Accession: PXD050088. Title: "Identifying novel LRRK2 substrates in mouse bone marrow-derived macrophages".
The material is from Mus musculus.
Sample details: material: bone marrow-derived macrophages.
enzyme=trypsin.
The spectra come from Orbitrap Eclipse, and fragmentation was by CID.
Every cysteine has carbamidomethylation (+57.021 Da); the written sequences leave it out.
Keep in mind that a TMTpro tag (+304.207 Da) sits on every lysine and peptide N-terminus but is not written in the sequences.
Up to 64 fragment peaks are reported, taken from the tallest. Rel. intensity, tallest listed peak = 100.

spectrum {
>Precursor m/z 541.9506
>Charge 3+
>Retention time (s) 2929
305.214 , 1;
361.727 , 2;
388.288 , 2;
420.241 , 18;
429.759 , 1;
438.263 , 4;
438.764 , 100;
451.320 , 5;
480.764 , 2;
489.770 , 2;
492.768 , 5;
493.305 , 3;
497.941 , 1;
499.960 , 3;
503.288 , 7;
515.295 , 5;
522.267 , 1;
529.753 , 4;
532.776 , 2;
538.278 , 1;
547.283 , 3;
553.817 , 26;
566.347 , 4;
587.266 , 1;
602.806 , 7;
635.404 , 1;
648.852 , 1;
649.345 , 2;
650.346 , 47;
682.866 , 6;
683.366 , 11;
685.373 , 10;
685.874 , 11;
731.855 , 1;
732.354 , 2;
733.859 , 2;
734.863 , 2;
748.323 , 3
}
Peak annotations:
305.214 → cleaved tag
361.727 → y3++
420.241 → b1
429.759 → y5-H2O++
438.764 → y5++
451.320 → y1
480.764 → b6-H3PO4++
529.753 → b6++
538.278 → b7-H3PO4++
553.817 → y7-H3PO4++
566.347 → y2
587.266 → b7++
602.806 → y7++
650.346 → b3-H3PO4
748.323 → b3
Possible sequences:
1) DFT[+79.9663]PGRDK (confidence 99%)
Bonds covered: 5 of 7
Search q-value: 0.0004
Source protein: E3 ubiquitin-protein ligase RBBP6 (Rbbp6, P97868)
Residues: 1467-1474
Observed mass: 1622.830 Da